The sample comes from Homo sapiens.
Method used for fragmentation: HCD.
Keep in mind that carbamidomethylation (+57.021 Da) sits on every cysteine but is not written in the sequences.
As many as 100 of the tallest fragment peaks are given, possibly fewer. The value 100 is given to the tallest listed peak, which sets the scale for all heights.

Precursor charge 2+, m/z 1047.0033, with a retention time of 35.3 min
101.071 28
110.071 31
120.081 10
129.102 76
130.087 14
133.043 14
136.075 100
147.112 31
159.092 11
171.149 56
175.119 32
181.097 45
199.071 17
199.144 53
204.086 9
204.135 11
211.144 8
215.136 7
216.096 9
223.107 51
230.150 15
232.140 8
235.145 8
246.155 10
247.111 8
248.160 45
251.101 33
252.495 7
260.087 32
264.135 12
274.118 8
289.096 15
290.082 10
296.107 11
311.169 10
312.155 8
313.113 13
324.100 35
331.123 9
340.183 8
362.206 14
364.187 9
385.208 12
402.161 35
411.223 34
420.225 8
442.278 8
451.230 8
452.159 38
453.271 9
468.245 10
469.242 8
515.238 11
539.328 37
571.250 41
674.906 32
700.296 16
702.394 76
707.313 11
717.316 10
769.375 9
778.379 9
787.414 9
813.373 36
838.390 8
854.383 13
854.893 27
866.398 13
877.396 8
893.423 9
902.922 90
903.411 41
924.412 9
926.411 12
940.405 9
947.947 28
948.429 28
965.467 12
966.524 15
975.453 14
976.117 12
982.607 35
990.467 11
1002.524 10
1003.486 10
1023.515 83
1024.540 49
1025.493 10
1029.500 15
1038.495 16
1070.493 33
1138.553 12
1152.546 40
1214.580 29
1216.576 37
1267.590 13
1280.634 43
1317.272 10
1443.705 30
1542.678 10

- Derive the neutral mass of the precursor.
  With 1.00728 as the proton mass, (m/z − 1.00728) × 2 = 2091.992 Da.

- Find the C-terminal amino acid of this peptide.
  Lysine (K)

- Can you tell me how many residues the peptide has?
  It contains 16 residues.

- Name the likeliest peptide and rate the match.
  #1 VVYCQYKEPLLECYTK, 99%

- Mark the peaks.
  147.11 y1 | 248.16 y2 | 411.22 y3 | 571.25 y4 | 700.30 y5 | 1023.52 y8 | 1152.55 y9 | 1443.71 y11 | 866.40 y13++ | 199.14 b2 | 362.21 b3 | 1070.49 b8 | 1280.63 b10 | 129.10 y1-H2O | 130.09 y1-NH3 | 230.15 y2-H2O | 171.15 a2 | 1038.50 parent-NH3++ | 420.23 internal QYK | 452.16 internal YCQ | 453.27 internal EPLL | 101.07 Q immonium | 133.04 C(cam) immonium | 136.08 Y immonium

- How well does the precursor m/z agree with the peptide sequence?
  The theoretical value, m/z 1047.0077, yields a relative error of -4.2 ppm.

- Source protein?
  tRNA (adenine(58)-N(1))-methyltransferase non-catalytic subunit TRM6 (TRMT6, Q9UJA5), residues 398 to 413.

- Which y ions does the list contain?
  y1, y2, y3, y4, y5, y8, y9, y11 and y13.

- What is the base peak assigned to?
  mz=136.075; ion=Y immonium; description=the immonium ion of tyrosine